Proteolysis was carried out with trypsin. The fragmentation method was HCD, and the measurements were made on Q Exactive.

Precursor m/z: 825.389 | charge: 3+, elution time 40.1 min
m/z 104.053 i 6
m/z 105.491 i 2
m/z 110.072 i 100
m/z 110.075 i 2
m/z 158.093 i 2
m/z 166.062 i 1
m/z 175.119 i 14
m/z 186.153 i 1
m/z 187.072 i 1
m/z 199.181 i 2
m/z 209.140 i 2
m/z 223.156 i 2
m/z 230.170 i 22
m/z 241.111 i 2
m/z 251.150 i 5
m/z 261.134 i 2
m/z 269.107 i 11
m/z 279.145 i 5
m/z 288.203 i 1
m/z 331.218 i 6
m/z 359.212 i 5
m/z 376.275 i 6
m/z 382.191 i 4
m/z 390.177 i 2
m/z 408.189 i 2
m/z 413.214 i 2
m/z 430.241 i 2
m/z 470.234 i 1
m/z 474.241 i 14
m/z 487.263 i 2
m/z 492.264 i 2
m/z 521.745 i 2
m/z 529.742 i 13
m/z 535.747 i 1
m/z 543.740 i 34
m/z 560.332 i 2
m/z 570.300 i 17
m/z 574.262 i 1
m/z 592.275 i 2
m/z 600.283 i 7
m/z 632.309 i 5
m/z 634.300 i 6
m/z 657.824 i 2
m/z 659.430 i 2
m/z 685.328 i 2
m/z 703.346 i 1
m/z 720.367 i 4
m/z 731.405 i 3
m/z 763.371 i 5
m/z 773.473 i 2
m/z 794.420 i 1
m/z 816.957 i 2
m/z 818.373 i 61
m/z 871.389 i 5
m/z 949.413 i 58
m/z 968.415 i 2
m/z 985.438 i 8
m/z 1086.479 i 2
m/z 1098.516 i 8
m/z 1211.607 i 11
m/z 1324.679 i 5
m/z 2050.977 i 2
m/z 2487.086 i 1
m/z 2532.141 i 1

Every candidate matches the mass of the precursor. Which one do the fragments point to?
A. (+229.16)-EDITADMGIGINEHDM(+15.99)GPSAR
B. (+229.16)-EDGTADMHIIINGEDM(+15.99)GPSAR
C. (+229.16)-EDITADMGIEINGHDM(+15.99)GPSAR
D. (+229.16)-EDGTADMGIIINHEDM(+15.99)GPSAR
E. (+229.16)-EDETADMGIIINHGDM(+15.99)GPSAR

Candidate B. Matching b and y ions: 6 for A, 14 for B, 6 for C, 11 for D and 6 for E.

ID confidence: 0.99
Identified fragments: M immonium = 104.053, H immonium = 110.072, y1-NH3 = 158.093, y1 = 175.119, internal AD = 187.072, internal HI-CO = 223.156, intact tag = 230.170, internal MH-CO = 241.111, internal HI = 251.150, internal MH = 269.107, a1 = 331.218, b1 = 359.212, internal MHI = 382.191, y4-NH3 = 413.214, y4 = 430.241, y5-NH3 = 470.234, b2 = 474.241, y5 = 487.263, b8++ = 543.740, y6-CH4SO = 570.300, b9++ = 600.283, b4 = 632.309, y6 = 634.300, y7-CH4SO = 685.328, b5 = 703.346, y14++ = 763.371, b6 = 818.373, y9-CH4SO = 871.389, b7 = 949.413, b16-H2O++ = 985.438, b8 = 1086.479, y11-CH4SO = 1098.516, y12-CH4SO = 1211.607, y13-CH4SO = 1324.679